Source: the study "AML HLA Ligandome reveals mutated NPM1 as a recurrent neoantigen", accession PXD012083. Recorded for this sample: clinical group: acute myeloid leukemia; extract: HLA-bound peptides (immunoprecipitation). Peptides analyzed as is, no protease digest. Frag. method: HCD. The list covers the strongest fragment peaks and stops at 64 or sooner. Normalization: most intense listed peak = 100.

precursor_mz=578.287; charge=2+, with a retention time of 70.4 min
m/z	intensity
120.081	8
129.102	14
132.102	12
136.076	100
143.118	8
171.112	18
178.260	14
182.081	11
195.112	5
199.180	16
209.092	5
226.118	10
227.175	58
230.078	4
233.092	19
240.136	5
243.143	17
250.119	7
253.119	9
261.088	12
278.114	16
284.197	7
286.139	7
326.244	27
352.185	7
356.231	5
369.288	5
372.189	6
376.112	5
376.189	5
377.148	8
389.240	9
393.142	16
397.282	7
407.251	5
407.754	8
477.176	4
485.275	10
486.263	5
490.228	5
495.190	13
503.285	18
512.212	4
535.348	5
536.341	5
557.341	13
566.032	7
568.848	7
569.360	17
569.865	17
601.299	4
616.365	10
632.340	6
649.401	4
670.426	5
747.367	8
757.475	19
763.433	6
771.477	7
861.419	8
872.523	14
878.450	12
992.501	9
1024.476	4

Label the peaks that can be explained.
ion	m/z
Imm-F	120.081
y1	132.102
Imm-Y	136.076
y4-H2O(2+)	243.143
a2	250.119
b2-NH3	261.088
b2	278.114
int INK	356.231
int NKE	372.189
b3-NH3	376.112
int DFI	376.189
int NDF	377.148
y3	389.240
b3	393.142
y4-H2O	485.275
y4-NH3	486.263
int NDFI	490.228
y4	503.285
y5	616.365
y6	763.433
y7	878.450
y8	992.501
b8	1024.476

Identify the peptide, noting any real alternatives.
YNDFINKEL
Confidence: 0.99

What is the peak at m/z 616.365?
Identity of m/z 616.365: y5 - the last 5 residues (INKEL), charge 1+.

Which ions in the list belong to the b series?
b2, b3 and b8.